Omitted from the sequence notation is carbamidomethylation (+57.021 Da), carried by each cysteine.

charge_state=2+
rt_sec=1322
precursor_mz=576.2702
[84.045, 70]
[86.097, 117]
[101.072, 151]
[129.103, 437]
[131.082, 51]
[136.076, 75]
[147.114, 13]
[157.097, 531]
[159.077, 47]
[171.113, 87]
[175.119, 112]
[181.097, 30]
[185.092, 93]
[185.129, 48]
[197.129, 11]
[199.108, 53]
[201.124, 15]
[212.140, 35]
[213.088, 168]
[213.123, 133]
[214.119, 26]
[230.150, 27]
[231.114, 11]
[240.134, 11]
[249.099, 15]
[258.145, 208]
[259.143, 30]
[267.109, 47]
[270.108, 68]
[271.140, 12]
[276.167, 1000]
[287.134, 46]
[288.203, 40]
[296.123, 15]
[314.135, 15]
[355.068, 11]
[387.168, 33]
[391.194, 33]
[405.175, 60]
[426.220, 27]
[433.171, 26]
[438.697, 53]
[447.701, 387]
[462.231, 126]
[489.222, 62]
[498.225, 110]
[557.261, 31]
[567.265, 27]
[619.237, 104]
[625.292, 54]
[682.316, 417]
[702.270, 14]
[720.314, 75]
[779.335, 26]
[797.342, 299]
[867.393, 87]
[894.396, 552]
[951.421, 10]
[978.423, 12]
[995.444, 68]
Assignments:
y1 +R 175.119
y2 +T 276.167
y3 +D 391.194
y4 +A 462.231
y5 +Y 625.292
y6 +G 682.316
y7 +D 797.342
y8 +P 894.396
y8(2+) 447.701
y9 +T 995.444
y9(2+) 498.225
b2 +GV 157.097
b3 +T 258.145
y2-17 259.143
y7-18 779.335
y8-18(2+) 438.697
y9-17 978.423
y9-18(2+) 489.222
b3-18 240.134
a2 129.103
a3 230.150
prec-18(2+) 567.265
int(TP-28) 171.113
int(TP-18) 181.097
int(PD-28) 185.092
int(TP) 199.108
int(VT) 201.124
int(PD) 213.088
int(PDG) 270.108
int(TPD-18) 296.123
int(TPD) 314.135
int(PDGY) 433.171
int(PDGYAD) 619.237
Imm-Y 136.076
ID: GVTPDGYADTR (confidence 99%)
Calculated mass: 1150.5255 Da
Error: +0.3 ppm
Bonds covered: 9 of 10
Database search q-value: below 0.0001
Protein: Lytic murein transglycosylase (Pden_2510, A1B503)
Location: 400-410
Order not shown by the fragments: G1-V2
Probable co-eluting peptide: SAQFYMNHR (2+), giving b2 159.077, b3 287.134, y3 426.220, y4 557.261, y6 867.393

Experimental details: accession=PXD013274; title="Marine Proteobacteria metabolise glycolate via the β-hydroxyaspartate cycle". The sample comes from Paracoccus denitrificans PD1222. Sample details: strain: PD1222; material: cells; time: mid-exponential phase; extract: SDS lysate, tryptic peptides (SP3). Proteolysis was carried out with trypsin. The instrument was Q Exactive.